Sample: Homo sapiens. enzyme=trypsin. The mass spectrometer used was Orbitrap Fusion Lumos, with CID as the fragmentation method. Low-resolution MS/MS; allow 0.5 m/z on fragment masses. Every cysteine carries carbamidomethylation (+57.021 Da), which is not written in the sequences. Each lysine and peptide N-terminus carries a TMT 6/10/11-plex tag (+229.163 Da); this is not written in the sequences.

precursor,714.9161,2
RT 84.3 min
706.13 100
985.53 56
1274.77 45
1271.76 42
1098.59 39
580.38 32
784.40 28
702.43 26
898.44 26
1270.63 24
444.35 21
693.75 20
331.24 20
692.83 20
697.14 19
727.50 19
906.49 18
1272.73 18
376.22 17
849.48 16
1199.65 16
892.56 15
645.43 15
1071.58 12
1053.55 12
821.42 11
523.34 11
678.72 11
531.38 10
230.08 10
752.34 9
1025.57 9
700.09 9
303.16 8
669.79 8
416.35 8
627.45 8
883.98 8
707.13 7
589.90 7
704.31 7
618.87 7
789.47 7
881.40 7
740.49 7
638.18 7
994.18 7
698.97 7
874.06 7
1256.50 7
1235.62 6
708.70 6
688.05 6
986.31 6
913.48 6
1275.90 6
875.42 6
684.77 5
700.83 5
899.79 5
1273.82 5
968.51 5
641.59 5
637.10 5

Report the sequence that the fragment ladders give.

The precursor at m/z 714.9161 with charge 2+ has a neutral mass of 1427.818 Da.

Reading the y ions from the C-terminus, with water plus a proton (19.018) as the start:
y1 376.22: +357.20 = K(+229.16)
y2 523.34: +147.12 = F
y3 580.38: +57.04 = G
y4 727.50: +147.12 = F
y5 784.40: +56.90 = G
y6 898.44: +114.04 = N
y7 985.53: +87.09 = S
y8 1098.59: +113.06 = L/I
Final y -> MH+: 330.23 = T with the terminal +229.16

b ladder as read from the N-terminus, with a proton (1.007) as the base:
b1 331.24: +330.23 = T with the terminal +229.16
b2 444.35: +113.11 = L/I
b3 531.38: +87.03 = S
b4 645.43: +114.05 = N
b5 702.43: +57.00 = G
b6 849.48: +147.05 = F
b7 906.49: +57.01 = G
b8 1053.55: +147.06 = F
The last b ion falls 357.26 short of MH+ minus water, which corresponds to K(+229.16)

Assigned peptide TISNGFGFK, theoretical mass 1427.818 Da. Caveat: nothing in these steps tells L from I.

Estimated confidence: confident, 99%
Matched peaks: 706.13: p-H2O 2+; 985.53: y(7); 1098.59: y(8); 580.38: y(3); 784.40: y(5); 702.43: b(5); 898.44: y(6); 444.35: b(2); 331.24: b(1); 727.50: y(4); 906.49: b(7); 376.22: y(1); 849.48: b(6); 645.43: b(4); 1053.55: b(8); 523.34: y(2); 531.38: b(3); 1025.57: a(8); 303.16: a(1); 416.35: a(2); 627.45: b(4)-H2O; 881.40: y(6)-NH3; 968.51: y(7)-NH3